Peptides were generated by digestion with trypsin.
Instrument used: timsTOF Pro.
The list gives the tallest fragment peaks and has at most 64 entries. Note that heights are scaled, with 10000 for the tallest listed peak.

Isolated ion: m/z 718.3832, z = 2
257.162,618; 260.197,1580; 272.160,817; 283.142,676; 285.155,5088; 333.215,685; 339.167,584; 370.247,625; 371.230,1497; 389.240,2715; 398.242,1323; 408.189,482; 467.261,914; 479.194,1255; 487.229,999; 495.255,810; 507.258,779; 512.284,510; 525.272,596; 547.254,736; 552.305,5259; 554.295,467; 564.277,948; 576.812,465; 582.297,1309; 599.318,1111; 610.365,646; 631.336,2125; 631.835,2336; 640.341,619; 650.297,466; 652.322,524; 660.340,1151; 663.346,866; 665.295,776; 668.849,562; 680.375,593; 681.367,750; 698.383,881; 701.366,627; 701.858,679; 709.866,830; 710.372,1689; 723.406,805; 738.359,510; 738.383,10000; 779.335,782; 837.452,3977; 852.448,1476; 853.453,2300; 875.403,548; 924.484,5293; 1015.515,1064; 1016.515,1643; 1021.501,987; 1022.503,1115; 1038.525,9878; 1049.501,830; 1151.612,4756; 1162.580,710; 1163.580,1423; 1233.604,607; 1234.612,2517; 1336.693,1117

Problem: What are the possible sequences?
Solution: {"VGQINSVWYELK": 0.99}

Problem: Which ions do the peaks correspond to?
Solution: y2 260.197 | y3 389.240 | y4 552.305 | y5 738.383 | y6 837.452 | y7 924.484 | y8 1038.525 | y9 1151.612 | y10++ 640.341 | y11 1336.693 | y11++ 668.849 | b3 285.155 | b4 398.242 | b5 512.284 | b6 599.318 | b7 698.383 | y3-H2O 371.230 | y8-NH3 1021.501 | y10-H2O++ 631.336 | y11-NH3++ 660.340 | b5-NH3 495.255 | b7-H2O 680.375 | a3 257.162 | a4 370.247 | precursor-NH3++ 709.866 | internal WYE 479.194 | internal NSVW 487.229 | y10-H2O++ M+1 631.835 | y8-NH3 M+1 1022.503